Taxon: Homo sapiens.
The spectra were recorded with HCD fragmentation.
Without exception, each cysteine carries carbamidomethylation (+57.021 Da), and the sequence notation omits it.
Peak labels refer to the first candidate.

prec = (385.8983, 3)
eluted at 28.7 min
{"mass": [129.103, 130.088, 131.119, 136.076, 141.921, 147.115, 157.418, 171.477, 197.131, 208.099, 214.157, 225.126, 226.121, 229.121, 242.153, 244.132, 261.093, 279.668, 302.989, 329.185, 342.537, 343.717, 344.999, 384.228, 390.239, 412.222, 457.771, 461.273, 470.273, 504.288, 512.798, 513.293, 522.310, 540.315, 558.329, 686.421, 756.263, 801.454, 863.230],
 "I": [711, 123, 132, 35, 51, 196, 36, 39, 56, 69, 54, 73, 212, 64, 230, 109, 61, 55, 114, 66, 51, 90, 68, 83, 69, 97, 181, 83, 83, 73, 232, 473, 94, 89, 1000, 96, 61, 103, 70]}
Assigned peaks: 558.33 [y6], 129.10 [y1-H2O], 513.29 [y10-NH3^2], 512.80 [y10-H2O^2], 242.15 [b2], 147.12 [y1], 457.77 [y9^2], 130.09 [y1-NH3], 244.13 [int DK], 801.45 [y8], 412.22 [int DKPA], 686.42 [y7], 343.72 [y7^2], 540.32 [y6-H2O], 461.27 [y5], 384.23 [int KPAS], 470.27 [b4], 225.13 [b2-NH3], 390.24 [y4], 229.12 [int LD], 279.67 [y6^2], 214.16 [a2]
Match: LQLDKPASGVK 99%
Modified residues: none; Mass error: +6.2 ppm; Bonds covered: 7 of 10; Protein: General transcription factor II-I (GTF2I, P78347); Order not shown by the fragments: L1-Q2, S8-V10